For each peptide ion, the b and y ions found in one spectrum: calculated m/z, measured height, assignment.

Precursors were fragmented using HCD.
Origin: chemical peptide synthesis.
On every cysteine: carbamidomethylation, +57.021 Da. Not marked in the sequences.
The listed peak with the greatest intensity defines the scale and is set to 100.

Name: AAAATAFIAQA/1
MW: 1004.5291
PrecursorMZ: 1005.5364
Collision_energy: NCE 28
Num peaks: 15
143.081 2 b2
214.119 8 b3
218.114 10 y2
285.156 15 b4
289.151 12 y3
386.203 30 b5
402.235 5 y4
457.241 64 b6
549.303 11 y5
604.309 100 b7
620.340 3 y6
717.393 52 b8
721.388 2 y7
788.430 20 b9
916.489 5 b10

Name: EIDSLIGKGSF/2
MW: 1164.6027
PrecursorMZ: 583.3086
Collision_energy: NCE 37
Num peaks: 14
166.086 35 y1
243.134 14 b2
253.118 8 y2
310.140 5 y3
358.161 6 b3
438.235 38 y4
445.193 9 b4
495.256 100 y5
558.277 3 b5
608.340 49 y6
671.361 8 b6
721.424 8 y7
808.456 7 y8
923.483 9 y9

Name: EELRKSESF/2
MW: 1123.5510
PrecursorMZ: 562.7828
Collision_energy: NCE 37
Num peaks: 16
166.086 100 y1
253.118 59 y2
259.092 18 b2
372.206 9 b6++
433.740 10 y7++
436.727 12 b7++
480.243 23 b8++
498.261 6 y8++
528.278 12 b4
656.373 26 b5
743.405 13 b6
753.389 7 y6
866.473 29 y7
872.447 36 b7
959.479 13 b8
995.516 7 y8

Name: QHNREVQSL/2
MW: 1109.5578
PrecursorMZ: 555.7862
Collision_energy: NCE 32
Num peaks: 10
110.071 11 imm H
132.102 48 y1
219.134 74 y2
266.125 25 b2
382.694 59 b6++
491.757 30 y8++
665.311 28 b5
764.380 42 b6
845.448 100 y7
892.438 25 b7

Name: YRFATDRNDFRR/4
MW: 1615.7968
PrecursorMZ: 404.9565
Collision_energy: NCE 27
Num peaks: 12
175.119 5 y1
239.648 100 y3++
288.491 2 y6+++
320.172 2 b2
433.218 2 y10+++
455.730 1 b7++
467.240 2 b3
481.569 2 b11+++
512.752 1 b8++
538.277 2 b4
570.265 88 b9++
754.352 3 b6

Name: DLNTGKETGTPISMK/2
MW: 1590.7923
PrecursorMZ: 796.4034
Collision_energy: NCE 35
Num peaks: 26
147.113 75 y1
229.118 50 b2
278.153 41 y2
343.161 28 b3
365.185 100 y3
444.209 17 b4
478.269 7 y4
501.230 5 b5
546.292 7 y10++
574.803 8 y11++
575.322 97 y5
625.326 14 y12++
629.325 4 b6
657.830 29 b13++
676.370 9 y6
682.348 14 y13++
733.391 20 y7
758.368 15 b7
834.439 34 y8
859.416 5 b8
916.437 4 b9
963.482 46 y9
1017.485 16 b10
1091.577 9 y10
1148.598 28 y11
1249.646 10 y12